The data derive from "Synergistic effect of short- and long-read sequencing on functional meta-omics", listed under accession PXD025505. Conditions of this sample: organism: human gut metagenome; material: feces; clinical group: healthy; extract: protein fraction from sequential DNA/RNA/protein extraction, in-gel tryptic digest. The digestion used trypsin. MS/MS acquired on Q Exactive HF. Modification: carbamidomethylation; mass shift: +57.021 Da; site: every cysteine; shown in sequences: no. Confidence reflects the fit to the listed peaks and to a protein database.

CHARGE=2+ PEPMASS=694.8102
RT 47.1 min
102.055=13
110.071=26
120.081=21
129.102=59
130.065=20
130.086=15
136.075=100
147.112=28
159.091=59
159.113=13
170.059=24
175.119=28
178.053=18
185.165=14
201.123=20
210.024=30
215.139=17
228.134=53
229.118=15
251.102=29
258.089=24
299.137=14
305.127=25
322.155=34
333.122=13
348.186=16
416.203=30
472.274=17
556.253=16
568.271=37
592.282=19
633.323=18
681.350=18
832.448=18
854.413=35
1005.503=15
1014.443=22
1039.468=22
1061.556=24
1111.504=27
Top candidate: WYDNEIGYSNK
ID confidence: 99%
Could also be: n/a
Mods: none; Chemical formula: C63H85N15O21; Monoisotopic mass: 1387.6044 Da; Precursor error: +1.0 ppm; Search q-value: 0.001; Precursor neutral mass: 1387.606 Da
Assigned peaks: imm. E at 102.06, y1-H2O+ at 129.10, y1-NH3+ at 130.09, imm. Y at 136.08, y1+ at 147.11, imm. W at 159.09, a2+ at 322.16, y3+ at 348.19, y5+ at 568.27, y6+ at 681.35, y9+ at 1039.47